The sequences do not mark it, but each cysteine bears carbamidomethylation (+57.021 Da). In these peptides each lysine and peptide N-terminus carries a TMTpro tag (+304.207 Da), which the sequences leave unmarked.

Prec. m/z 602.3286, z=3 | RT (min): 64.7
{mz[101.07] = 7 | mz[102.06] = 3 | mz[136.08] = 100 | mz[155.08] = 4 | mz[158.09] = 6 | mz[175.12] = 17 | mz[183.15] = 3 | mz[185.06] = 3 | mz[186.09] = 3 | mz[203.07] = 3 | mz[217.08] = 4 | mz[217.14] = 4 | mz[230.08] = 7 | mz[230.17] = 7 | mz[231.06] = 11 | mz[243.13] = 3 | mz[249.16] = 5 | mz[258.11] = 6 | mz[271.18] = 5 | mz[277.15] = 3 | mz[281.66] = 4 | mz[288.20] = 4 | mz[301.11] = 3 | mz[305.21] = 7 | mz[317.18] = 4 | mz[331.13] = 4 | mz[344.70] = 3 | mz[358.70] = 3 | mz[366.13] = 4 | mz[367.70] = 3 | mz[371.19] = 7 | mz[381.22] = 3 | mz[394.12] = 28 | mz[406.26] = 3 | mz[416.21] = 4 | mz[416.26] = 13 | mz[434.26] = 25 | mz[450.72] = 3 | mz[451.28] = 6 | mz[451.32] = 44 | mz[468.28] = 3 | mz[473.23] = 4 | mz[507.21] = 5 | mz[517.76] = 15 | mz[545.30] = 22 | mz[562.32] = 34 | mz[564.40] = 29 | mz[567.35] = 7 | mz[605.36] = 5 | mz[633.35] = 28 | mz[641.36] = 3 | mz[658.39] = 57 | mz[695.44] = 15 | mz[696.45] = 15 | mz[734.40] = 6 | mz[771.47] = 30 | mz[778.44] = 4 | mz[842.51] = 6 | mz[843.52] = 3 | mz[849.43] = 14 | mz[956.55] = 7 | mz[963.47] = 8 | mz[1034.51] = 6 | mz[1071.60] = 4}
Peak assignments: [(175.12, "y1 +R"), (288.20, "y2 +I"), (416.26, "y3 +Q"), (545.30, "y4 +E"), (658.39, "y5 +L"), (771.47, "y6 +I"), (842.51, "y7 +A"), (956.55, "y8 +N"), (434.26, "b1 +E"), (562.32, "b2 +Q"), (633.35, "b3 +A"), (734.40, "b4 +T"), (849.43, "b5 +D"), (963.47, "b6 +N"), (1034.51, "b7 +A"), (158.09, "y1-NH3"), (271.18, "y2-NH3"), (641.36, "y5-NH3"), (406.26, "a1"), (605.36, "a3"), (186.09, "internal-NA"), (217.08, "internal-TD"), (230.08, "internal-DN"), (243.13, "internal-LE"), (258.11, "internal-EQ"), (301.11, "internal-DNA"), (331.13, "internal-TDN"), (371.19, "internal-LEQ"), (101.07, "Imm-Q"), (102.06, "Imm-E"), (305.21, "intact tag")]
Candidates, best first:
1. EQATDNAILEQIR, 99%
Chemical formula: C70[13C]7H130N20[15N]2O27
Monoisotopic mass: 1803.9651 Da
Matched intensity: 50%
Cleavages seen: 12 of 12
Measured neutral mass: 1803.964 Da

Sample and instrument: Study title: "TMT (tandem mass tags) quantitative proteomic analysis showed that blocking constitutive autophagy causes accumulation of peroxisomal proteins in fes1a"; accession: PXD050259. Origin (species): Arabidopsis thaliana. Conditions of this sample: material: seedlings; medium: MS solid medium. Enzyme used for proteolysis: trypsin. The instrument was Q Exactive HF, and the fragmentation method was HCD.